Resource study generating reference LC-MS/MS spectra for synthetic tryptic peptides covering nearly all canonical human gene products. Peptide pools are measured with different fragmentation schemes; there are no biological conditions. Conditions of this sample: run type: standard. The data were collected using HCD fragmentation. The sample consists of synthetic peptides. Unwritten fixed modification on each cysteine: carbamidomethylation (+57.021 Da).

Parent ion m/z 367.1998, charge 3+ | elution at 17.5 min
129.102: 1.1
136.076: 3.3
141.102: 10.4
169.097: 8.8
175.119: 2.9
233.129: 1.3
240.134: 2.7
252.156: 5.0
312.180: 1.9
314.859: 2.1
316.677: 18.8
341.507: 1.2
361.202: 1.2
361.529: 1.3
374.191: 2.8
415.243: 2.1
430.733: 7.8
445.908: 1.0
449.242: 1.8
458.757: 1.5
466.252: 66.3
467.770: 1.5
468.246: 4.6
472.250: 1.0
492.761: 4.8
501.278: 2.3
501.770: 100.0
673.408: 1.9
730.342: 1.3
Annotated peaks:
mz,ion
175.119,y(1)
252.156,y(4) 2+
316.677,y(5) 2+
374.191,y(6) 2+
430.733,y(7) 2+
466.252,y(8) 2+
501.770,y(9) 2+
169.097,b(2)
240.134,b(3)
468.246,b(5)
415.243,y(3)-NH3
730.342,y(6)-NH3
492.761,y(9)-H2O 2+
141.102,a(2)
Candidate sequences: {"PAALDEATRR": 0.99}
Mods: none; Chemical formula: C45H78N16O16; Error: -0.5 ppm; Bond coverage: 7 of 9